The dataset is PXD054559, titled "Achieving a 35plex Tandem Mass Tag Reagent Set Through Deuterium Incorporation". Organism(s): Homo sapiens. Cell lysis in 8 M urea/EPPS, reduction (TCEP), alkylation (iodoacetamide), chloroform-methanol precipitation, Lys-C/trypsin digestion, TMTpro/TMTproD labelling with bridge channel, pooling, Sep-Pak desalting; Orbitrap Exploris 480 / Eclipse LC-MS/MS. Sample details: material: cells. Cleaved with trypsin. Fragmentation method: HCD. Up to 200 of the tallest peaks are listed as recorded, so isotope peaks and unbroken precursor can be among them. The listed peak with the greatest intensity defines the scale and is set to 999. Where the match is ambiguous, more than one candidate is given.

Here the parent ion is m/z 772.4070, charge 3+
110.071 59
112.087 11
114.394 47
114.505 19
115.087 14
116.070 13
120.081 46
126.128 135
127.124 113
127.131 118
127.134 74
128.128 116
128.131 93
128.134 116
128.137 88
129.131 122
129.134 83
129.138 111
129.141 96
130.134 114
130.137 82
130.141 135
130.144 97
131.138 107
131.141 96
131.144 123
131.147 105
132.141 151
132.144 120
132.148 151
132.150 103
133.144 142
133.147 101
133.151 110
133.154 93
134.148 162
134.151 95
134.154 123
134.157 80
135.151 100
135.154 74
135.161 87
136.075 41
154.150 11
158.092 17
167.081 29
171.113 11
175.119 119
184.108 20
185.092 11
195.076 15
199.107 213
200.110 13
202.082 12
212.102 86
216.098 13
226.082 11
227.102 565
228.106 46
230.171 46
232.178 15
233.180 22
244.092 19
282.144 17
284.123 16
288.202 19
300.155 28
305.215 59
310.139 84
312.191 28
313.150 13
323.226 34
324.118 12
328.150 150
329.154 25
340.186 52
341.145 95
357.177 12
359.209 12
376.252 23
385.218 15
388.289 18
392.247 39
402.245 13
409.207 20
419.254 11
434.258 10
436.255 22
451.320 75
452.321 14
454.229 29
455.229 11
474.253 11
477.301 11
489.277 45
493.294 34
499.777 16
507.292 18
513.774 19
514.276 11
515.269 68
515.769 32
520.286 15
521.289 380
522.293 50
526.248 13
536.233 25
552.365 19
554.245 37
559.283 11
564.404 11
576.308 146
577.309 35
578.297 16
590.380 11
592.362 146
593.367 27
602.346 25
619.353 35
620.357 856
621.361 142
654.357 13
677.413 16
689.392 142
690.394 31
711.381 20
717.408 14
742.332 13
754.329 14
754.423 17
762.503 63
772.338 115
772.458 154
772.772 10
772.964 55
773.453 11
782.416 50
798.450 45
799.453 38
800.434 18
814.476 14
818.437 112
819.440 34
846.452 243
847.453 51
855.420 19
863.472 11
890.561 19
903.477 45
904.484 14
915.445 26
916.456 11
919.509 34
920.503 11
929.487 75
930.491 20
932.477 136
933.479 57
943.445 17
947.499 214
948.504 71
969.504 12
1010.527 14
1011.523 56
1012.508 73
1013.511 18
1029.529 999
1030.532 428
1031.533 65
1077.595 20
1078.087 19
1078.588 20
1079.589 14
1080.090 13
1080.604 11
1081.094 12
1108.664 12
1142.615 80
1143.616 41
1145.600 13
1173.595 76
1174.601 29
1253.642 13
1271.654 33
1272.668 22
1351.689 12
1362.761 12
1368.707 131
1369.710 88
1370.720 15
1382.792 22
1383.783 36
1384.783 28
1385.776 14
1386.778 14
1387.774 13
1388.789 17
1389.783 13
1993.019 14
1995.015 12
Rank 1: (+304.21)-SEVPETPEIPNELSSNIR (99%)
Formula: C93[13C]7H164N24[15N]2O36
Calculated mass: 2314.1977 Da
Error: +0.6 ppm
Share of listed intensity explained: 84%
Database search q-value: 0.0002
Protein match: TRAF3-interacting protein 1 (TRAF3IP1, Q8TDR0)
Location: 439-456
Observed mass: 2314.199 Da
Ion assignments: 175.119 [y1], 288.202 [y2], 402.245 [y3], 489.277 [y4], 576.308 [y5], 689.392 [y6], 818.437 [y7], 932.477 [y8], 1029.529 [y9], 515.269 [y9 2+], 1142.615 [y10], 1271.654 [y11], 1368.707 [y12], 392.247 [b1], 521.289 [b2], 620.357 [b3], 717.408 [b4], 846.452 [b5], 947.499 [b6], 1173.595 [b8], 158.092 [y1-NH3], 385.218 [y3-NH3], 559.283 [y5-NH3], 915.445 [y8-NH3], 1011.523 [y9-H2O], 1012.508 [y9-NH3], 1253.642 [y11-H2O], 1351.689 [y12-NH3], 602.346 [b3-H2O], 929.487 [b6-H2O], 493.294 [a2], 592.362 [a3], 919.509 [a6], 1145.600 [a8], 171.113 [int. TP-CO], 184.108 [int. PN-CO], 199.107 [int. TP], 202.082 [int. SN], 212.102 [int. PN], 216.098 [int. NE-CO], 226.082 [int. NE-H2O], 227.102 [int. PE], 244.092 [int. NE], 310.139 [int. PET-H2O], 328.150 [int. PET], 340.186 [int. PEI], 341.145 [int. PNE], 357.177 [int. NEL], 454.229 [int. EIPN], 554.245 [int. PETPE], 112.087 [imm R-NH3], 305.215 [tag ion], 126.128 [tag reporter], 127.124 [tag reporter], 127.131 [tag reporter], 127.134 [tag reporter], 128.128 [tag reporter], 128.131 [tag reporter], 128.134 [tag reporter], 128.137 [tag reporter], 129.131 [tag reporter], 129.134 [tag reporter], 129.138 [tag reporter], 129.141 [tag reporter], 130.134 [tag reporter], 130.137 [tag reporter], 130.141 [tag reporter], 130.144 [tag reporter], 131.138 [tag reporter], 131.141 [tag reporter], 131.144 [tag reporter], 131.147 [tag reporter], 132.141 [tag reporter], 132.144 [tag reporter], 132.148 [tag reporter], 132.150 [tag reporter], 133.144 [tag reporter], 133.147 [tag reporter], 133.151 [tag reporter], 133.154 [tag reporter], 134.148 [tag reporter], 134.151 [tag reporter], 134.154 [tag reporter], 134.157 [tag reporter], 135.151 [tag reporter], 135.154 [tag reporter], 135.161 [tag reporter], 200.110 [int. TP iso1], 228.106 [int. PE iso1], 329.154 [int. PET iso1], 455.229 [int. EIPN iso1], 515.769 [y9 2+ iso1], 522.293 [b2 iso1], 577.309 [y5 iso1], 593.367 [a3 iso1], 621.361 [b3 iso1], 690.394 [y6 iso1], 819.440 [y7 iso1], 847.453 [b5 iso1], 916.456 [y8-NH3 iso1], 930.491 [b6-H2O iso1], 933.479 [y8 iso1], 948.504 [b6 iso1], 1013.511 [y9-NH3 iso1], 1030.532 [y9 iso1], 1031.533 [y9 iso2], 1143.616 [y10 iso1], 1174.601 [b8 iso1], 1272.668 [y11 iso1], 1369.710 [y12 iso1], 1370.720 [y12 iso2]